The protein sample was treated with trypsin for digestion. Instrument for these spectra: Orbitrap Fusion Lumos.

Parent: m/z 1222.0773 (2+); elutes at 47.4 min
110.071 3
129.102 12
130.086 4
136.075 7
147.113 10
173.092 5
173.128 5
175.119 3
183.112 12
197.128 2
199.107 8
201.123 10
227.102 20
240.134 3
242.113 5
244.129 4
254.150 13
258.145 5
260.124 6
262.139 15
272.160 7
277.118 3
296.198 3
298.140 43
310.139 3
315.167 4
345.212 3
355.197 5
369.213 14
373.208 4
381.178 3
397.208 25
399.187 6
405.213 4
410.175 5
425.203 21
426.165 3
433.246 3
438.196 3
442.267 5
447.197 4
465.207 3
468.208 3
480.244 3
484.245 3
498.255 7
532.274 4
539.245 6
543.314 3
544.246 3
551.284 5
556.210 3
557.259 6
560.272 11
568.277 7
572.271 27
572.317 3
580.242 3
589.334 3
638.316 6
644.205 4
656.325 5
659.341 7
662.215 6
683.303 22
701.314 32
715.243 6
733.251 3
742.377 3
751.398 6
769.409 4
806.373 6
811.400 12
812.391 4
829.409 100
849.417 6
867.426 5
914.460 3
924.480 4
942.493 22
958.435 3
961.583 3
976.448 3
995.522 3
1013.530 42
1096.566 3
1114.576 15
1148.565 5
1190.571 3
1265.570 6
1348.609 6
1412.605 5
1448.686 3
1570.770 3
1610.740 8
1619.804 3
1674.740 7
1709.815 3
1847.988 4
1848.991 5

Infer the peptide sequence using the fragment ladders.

The 2+ precursor at m/z 1222.0773 corresponds to a neutral mass of 2442.140 Da.

From a start of water plus a proton (19.018), the y ions read from the C-terminal end:
y1 147.113: +128.095 = K
y2 262.139: +115.026 = D
y3 425.203: +163.064 = Y
y4 572.271: +147.068 = F
y5 701.314: +129.043 = E
y6 829.409: +128.095 = K
y7 942.493: +113.084 = L/I
y8 1013.530: +71.037 = A
y9 1114.576: +101.046 = T
y10 1265.570: +150.994 = C(+47.98)
y11 1412.605: +147.035 = M(+15.99)
y13 1674.740: +262.135 = maybe V + Y; order not shown
Whole peptide (MH+) minus the last y ion: 768.41 = an open gap

Beginning at a proton (1.007), read the b ions from the N-terminus:
b2 201.123: +200.116 = maybe L/I + S, or T + V; order not shown
b3 272.160: +71.037 = A
b4 373.208: +101.048 = T
b 769.409: +396.201 = an open gap

These singly charged ions give only part of the sequence: [gap 200.116]AT[gap 396.201][gap 262.135]M(+15.99)C(+47.98)TALKEFYDK. Leu and Ile weigh the same, so both are written L.

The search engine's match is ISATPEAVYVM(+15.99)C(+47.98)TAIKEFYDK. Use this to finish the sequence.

200.116 = IS (calculated 200.116)
396.201 = PEAV (calculated 396.201)
262.135 = YV (calculated 262.132)
The peptide's calculated mass is 2442.133 Da.

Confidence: fairly confident
Marked peaks:
129.102  y1-H2O
130.086  y1-NH3
136.075  imm Y
147.113  y1
173.092  internal AT
173.128  a2
183.112  b2-H2O
199.107  internal TP
201.123  b2
227.102  internal PE
240.134  internal KE-H2O
242.113  internal SAT-H2O
244.129  y2-H2O
254.150  b3-H2O
258.145  internal KE
260.124  internal SAT
262.139  y2
272.160  b3
277.118  internal EF
298.140  internal PEA
345.212  a4
355.197  b4-H2O
373.208  b4
397.208  internal PEAV
399.187  internal ATPE
405.213  internal KEF
410.175  internal YVM(+15.99)
425.203  y3
426.165  internal FYD
433.246  internal AVYV
442.267  internal AIKE
560.272  internal PEAVY
568.277  internal KEFY
572.271  y4
659.341  internal PEAVYV
683.303  y5-H2O
701.314  y5
751.398  b8-H2O
769.409  b8
811.400  y6-H2O
829.409  y6
914.460  b9-H2O
924.480  y7-H2O
942.493  y7
995.522  y8-H2O
1013.530  y8
1096.566  y9-H2O
1114.576  y9
1265.570  y10
1348.609  y11-CH4SO
1412.605  y11
1610.740  y13-CH4SO
1674.740  y13
1709.815  y14-CH4SO